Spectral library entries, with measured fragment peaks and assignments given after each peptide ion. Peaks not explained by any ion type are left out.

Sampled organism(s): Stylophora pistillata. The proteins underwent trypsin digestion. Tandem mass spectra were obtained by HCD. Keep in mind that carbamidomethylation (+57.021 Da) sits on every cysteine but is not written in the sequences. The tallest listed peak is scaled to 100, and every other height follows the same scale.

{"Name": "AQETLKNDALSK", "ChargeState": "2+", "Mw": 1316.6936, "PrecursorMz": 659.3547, "mass_to_charge": [129.102, 130.086, 147.113, 172.108, 183.076, 200.103, 216.134, 234.145, 312.119, 329.145, 347.229, 412.181, 414.197, 418.265, 430.190, 472.242, 495.284, 515.281, 525.265, 543.276, 550.802, 559.810, 586.298, 614.826, 615.325, 623.834, 629.323, 647.336, 650.348, 650.840, 775.430, 888.516, 900.434, 971.478, 989.566, 1067.533, 1084.560, 1100.588, 1118.605], "int": [71.87, 19.44, 49.58, 3.67, 44.64, 100.00, 24.01, 92.32, 5.88, 17.84, 12.81, 5.82, 3.66, 30.57, 11.19, 3.97, 12.66, 6.21, 13.95, 4.78, 5.32, 29.75, 5.11, 12.19, 25.59, 16.71, 13.92, 37.28, 42.00, 23.45, 56.61, 37.08, 19.36, 27.71, 57.56, 11.27, 12.96, 17.52, 85.04], "annotation": ["y1-H2O", "y1-NH3", "y1", "a2", "b2-NH3", "b2", "y2-H2O", "y2", "b3-NH3", "b3", "y3", "b4-H2O", "int NDAL", "y4", "b4", "int QETL", "y9(2+)", "y5-H2O", "b5-H2O", "b5", "y10-H2O(2+)", "y10(2+)", "b11(2+)", "y11-H2O(2+)", "y11-NH3(2+)", "y11(2+)", "y6-H2O", "y6", "parent-H2O(2+)", "parent-NH3(2+)", "y7", "y8", "b8", "b9", "y9", "b10-NH3", "b10", "y10-H2O", "y10"]}
Assignment confidence: very high, 99%

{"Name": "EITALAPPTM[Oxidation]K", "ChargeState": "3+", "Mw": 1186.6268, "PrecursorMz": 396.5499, "mass_to_charge": [129.102, 130.086, 141.102, 145.097, 147.113, 157.134, 169.097, 173.092, 185.129, 215.139, 225.123, 230.149, 243.134, 263.155, 268.165, 286.147, 286.178, 294.148, 295.154, 326.170, 331.197, 344.182, 357.212, 415.218, 428.250, 474.240, 492.247, 500.310, 510.293, 525.302, 528.303, 571.286, 589.302, 660.343], "int": [20.80, 8.13, 8.03, 13.55, 17.79, 10.09, 6.42, 18.04, 12.94, 23.30, 7.24, 7.49, 9.16, 29.49, 8.03, 7.81, 17.22, 16.02, 100.00, 30.49, 8.23, 7.93, 4.35, 30.86, 44.73, 20.41, 60.30, 3.66, 9.86, 39.94, 9.52, 6.27, 73.34, 8.36], "annotation": ["y1-H2O", "y1-NH3", "int AP-CO", "int TA-CO", "y1", "int AL-CO", "int AP", "int TA", "int AL", "a2", "b2-H2O", "y2-CH4SO", "b2", "y5-CH4SO(2+)", "int ITA-H2O", "y5-H2O(2+)", "int ITA", "y2", "y5(2+)", "b3-H2O", "y3-CH4SO", "b3", "int TALA", "b4", "y4-CH4SO", "y4-H2O", "y4", "a5", "b5-H2O", "y5-CH4SO", "b5", "y5-H2O", "y5", "y6"]}
Assignment confidence: very high, 99%